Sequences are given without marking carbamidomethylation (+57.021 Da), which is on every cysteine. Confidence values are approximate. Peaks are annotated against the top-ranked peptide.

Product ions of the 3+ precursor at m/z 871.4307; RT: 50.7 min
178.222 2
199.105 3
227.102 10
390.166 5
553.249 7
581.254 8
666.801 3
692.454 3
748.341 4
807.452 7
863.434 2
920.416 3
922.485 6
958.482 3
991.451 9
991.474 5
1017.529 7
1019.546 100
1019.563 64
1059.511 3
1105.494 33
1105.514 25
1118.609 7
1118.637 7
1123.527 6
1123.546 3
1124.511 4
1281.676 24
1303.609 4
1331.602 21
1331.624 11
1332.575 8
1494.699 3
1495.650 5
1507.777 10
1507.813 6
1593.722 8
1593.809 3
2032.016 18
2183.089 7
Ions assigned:
internal PE-CO: 199.105
internal PE: 227.102
internal PEY: 390.166
b10(2+): 553.249
b5: 581.254
y5: 692.454
y6: 807.452
b8: 920.416
y7: 922.485
b9: 991.474
y8: 1019.546
b10: 1105.514
y9: 1118.609
y10: 1281.676
b12: 1331.602
y12: 1507.777
b14: 1593.722
y17: 2032.016
Putative peptide: GAWEHPEIANPEYVPDDKLYLR
Chance of being right: 90%
PTMs: none
Chemical formula: C120H174N30O36
Calculated mass: 2611.2707 Da
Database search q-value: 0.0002
Protein match: Calreticulin (Calr, P29413)
Location: 287-308
Organism: Drosophila melanogaster
Observed mass: 2611.270 Da

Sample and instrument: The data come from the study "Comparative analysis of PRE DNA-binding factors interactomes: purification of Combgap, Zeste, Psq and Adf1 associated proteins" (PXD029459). Organism(s): Drosophila melanogaster. The protease used was trypsin. The data come from Orbitrap Fusion Lumos.